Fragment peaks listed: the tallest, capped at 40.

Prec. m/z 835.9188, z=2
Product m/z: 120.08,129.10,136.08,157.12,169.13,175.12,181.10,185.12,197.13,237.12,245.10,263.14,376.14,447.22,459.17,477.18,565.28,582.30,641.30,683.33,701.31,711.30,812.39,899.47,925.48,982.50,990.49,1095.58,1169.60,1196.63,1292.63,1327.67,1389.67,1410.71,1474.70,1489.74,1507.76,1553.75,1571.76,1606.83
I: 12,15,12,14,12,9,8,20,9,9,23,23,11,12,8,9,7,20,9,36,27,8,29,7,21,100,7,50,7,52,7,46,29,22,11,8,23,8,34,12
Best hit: PM(ox)MTLRLETPYFR (80%); else P(ox)MMTLRLETPYFR (15%)
These differ only in where the modification sits.
Neutral mass: 1669.823 Da
Labelled peaks (first sequence): 120.08 is imm. F; 136.08 is imm. Y; 175.12 is y(1); 181.10 is b(2)-CH4SO; 245.10 is b(2); 376.14 is b(3); 459.17 is b(4)-H2O; 477.18 is b(4); 565.28 is y(4)-NH3; 582.30 is y(4); 812.39 is y(6); 925.48 is y(7)

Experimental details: The sample was digested using trypsin.